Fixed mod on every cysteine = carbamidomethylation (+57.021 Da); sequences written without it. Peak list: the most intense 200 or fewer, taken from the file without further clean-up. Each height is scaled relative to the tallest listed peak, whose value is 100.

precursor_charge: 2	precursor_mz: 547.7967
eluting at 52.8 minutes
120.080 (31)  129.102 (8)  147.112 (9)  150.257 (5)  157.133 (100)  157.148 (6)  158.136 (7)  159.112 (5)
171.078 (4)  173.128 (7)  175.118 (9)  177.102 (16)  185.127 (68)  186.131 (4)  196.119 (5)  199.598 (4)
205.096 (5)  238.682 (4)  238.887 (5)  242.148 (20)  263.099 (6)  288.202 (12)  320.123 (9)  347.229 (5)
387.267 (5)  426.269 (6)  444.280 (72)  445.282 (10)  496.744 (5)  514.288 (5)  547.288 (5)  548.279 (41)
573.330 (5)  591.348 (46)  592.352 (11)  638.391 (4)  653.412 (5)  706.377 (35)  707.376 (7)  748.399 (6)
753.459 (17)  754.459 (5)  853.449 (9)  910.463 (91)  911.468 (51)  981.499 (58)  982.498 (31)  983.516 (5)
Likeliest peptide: LAGFDFPSLK, 0.99
Modified residues: none
Bonds covered: 8 of 9
Protein match: Hepatocyte growth factor-regulated tyrosine kinase substrate (hgrs-1, Q17796)
Protein positions: 134-143
Protein's organism: Caenorhabditis elegans
Measured neutral mass: 1093.579 Da
Assigned peaks: Imm-F at 120.080, y1-H2O at 129.102, y1 at 147.112, a2 at 157.133, a2 M+1 at 158.136, internal GF-CO at 177.102, b2 at 185.127, b2 M+1 at 186.131, internal GF at 205.096, b3 at 242.148, internal FD at 263.099, internal GFD at 320.123, y3 at 347.229, y4-H2O at 426.269, y4 at 444.280, y4 M+1 at 445.282, y5 at 591.348, y5 M+1 at 592.352, y6 at 706.377, y6 M+1 at 707.376, y7 at 853.449, y8 at 910.463, y8 M+1 at 911.468, y9 at 981.499, y9 M+1 at 982.498

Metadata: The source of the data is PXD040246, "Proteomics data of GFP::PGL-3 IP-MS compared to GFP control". Organism: Caenorhabditis elegans. Recorded for this sample: material: embryos; treatment: heat stress (26 °C); extract: GFP-Trap immunoprecipitation. The protease used was trypsin. Fragment spectra were generated by HCD and measured on Orbitrap Exploris 480.